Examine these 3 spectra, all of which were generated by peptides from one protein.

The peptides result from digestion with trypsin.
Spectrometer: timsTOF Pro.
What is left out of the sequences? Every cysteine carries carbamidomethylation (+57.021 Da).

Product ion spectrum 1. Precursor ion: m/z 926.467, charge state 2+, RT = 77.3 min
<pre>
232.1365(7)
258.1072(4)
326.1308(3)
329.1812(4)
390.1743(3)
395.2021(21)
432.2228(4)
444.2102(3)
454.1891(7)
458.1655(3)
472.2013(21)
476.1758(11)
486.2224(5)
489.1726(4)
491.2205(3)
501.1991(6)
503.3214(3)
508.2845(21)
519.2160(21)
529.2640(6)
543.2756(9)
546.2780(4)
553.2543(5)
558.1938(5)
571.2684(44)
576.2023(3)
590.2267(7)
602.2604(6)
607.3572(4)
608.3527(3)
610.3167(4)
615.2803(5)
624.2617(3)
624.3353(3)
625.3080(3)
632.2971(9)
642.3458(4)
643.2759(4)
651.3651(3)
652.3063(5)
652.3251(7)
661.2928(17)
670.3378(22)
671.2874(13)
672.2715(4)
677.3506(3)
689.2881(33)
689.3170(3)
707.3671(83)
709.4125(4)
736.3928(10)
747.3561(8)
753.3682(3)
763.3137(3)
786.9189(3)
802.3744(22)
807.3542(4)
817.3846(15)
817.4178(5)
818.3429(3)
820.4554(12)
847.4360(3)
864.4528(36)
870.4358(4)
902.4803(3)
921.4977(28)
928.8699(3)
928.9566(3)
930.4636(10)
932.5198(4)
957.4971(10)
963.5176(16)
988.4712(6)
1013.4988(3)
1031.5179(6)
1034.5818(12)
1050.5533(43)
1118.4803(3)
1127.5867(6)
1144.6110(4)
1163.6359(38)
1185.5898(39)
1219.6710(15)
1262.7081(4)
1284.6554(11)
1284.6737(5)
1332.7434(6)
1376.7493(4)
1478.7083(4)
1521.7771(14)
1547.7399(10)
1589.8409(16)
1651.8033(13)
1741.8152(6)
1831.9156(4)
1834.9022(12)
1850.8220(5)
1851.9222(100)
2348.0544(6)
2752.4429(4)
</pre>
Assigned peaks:
232.1365  y2
395.2021  y3
508.2845  y4
607.3572  y5
736.3928  y6
864.4528  y7
963.5176  y8
1050.5533  y9
1163.6359  y10
1262.7081  y11
1376.7493  y13
1651.8033  y15
476.1758  b4
590.2267  b6
689.2881  b7
802.3744  b8
988.4712  b10
847.4360  y7-NH3
651.3651  y12-H2O++
458.1655  b4-H2O
671.2874  b7-H2O
661.2928  a7
1851.9222  p
444.2102  SVQE internal
Candidate peptides:
* LSCDGGVISVQEVLYGR 99%
Apparently also in the isolation window: NFQELGQITIPAGTFSK, charge 2, m/z 925.98; its peaks: b3 390.1743, b4 519.2160, y6 610.3167, b5 632.2971, b6 689.3170, y7 707.3671, b7 817.3846, y8 820.4554, y9 921.4977, b8 930.4636, y10 1034.5818, y13 1332.7434, y15 1589.8409

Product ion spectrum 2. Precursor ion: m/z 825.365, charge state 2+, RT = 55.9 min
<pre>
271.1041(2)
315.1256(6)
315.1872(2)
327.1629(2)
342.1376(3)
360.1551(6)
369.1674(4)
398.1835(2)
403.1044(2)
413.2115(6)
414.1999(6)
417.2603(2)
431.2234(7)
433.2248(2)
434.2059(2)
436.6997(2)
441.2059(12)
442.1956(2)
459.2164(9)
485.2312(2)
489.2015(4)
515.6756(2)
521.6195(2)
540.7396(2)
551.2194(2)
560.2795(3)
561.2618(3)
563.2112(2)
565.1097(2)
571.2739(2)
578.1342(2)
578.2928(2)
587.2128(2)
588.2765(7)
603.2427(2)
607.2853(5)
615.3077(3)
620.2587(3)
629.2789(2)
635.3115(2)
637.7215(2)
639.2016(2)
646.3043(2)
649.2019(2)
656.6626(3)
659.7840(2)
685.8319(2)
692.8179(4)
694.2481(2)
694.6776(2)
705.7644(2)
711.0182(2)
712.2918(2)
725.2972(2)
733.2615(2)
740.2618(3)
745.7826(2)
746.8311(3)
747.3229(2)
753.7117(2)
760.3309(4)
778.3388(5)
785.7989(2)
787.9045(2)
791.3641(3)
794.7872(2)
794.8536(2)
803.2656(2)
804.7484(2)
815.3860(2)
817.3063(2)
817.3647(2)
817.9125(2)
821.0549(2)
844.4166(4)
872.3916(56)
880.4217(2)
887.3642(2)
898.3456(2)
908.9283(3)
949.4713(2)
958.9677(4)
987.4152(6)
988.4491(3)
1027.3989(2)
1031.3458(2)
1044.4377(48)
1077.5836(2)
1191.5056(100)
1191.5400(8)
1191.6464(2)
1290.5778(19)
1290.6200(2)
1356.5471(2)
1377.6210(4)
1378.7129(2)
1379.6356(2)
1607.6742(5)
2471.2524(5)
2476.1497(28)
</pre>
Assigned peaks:
615.3077  y5
872.3916  y7
436.6997  y7++
987.4152  y8
1044.4377  y9
1191.5056  y10
1290.5778  y11
1377.6210  y12
360.1551  b4
459.2164  b5
778.3388  b8
1356.5471  b13
1027.3989  y9-NH3
342.1376  b4-H2O
441.2059  b5-H2O
442.1956  b5-NH3
588.2765  b6-H2O
760.3309  b8-H2O
431.2234  a5
Candidate peptides:
* ASNSVFGDPCYGTFK 99%

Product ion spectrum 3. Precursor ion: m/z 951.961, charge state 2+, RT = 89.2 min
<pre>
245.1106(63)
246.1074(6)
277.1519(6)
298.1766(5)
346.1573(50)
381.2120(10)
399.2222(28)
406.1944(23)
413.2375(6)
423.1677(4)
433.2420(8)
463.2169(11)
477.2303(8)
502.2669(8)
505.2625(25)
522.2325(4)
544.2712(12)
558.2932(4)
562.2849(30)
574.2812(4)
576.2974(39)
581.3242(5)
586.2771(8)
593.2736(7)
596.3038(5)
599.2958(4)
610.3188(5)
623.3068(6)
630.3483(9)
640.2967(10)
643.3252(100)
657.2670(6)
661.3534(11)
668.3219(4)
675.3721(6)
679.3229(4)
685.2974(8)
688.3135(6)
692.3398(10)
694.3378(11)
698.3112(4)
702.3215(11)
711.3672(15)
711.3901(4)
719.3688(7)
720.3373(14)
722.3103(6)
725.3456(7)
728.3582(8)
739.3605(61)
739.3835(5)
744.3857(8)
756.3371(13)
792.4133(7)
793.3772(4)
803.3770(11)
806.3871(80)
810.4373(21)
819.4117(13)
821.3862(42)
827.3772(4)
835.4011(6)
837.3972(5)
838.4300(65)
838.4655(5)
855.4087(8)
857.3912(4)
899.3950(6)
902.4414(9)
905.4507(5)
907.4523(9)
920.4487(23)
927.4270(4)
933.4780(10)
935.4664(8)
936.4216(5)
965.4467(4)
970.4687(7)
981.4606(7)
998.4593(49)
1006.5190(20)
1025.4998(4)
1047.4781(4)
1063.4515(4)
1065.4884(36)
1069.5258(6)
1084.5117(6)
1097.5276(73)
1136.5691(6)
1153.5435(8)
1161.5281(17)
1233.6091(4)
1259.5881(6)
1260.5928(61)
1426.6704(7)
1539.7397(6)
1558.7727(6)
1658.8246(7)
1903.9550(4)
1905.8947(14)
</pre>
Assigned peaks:
245.1106  y2
346.1573  y3
643.3252  y6
806.3871  y7
905.4507  y8
1065.4884  y9
277.1519  b2
406.1944  b3
505.2625  b4
576.2974  b5
739.3605  b6
838.4300  b7
998.4593  b8
1097.5276  b9
1260.5928  b10
1047.4781  y9-H2O
558.2932  b5-H2O
1426.6704  b12-H2O
1539.7397  b13-H2O
711.3672  a6
810.4373  a7
970.4687  a8
1069.5258  a9
298.1766  PSI internal
399.2222  PSIT internal
413.2375  LEVA internal
423.1677  YVC internal
433.2420  VAYV internal
463.2169  EVAY internal
522.2325  YVCV internal
Candidate peptides:
* YLEVAYVCVYPSITPE 99%

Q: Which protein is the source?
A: L-rhamnose-binding lectin SML-like (LOC116040852, A0A8C9X4B0, Sander lucioperca).

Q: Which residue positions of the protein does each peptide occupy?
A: LSCDGGVISVQEVLYGR (37-53), ASNSVFGDPCYGTFK (192-206), YLEVAYVCVYPSITPE (207-222).

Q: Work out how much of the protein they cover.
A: Sequence coverage: 48/222 residues, 22%.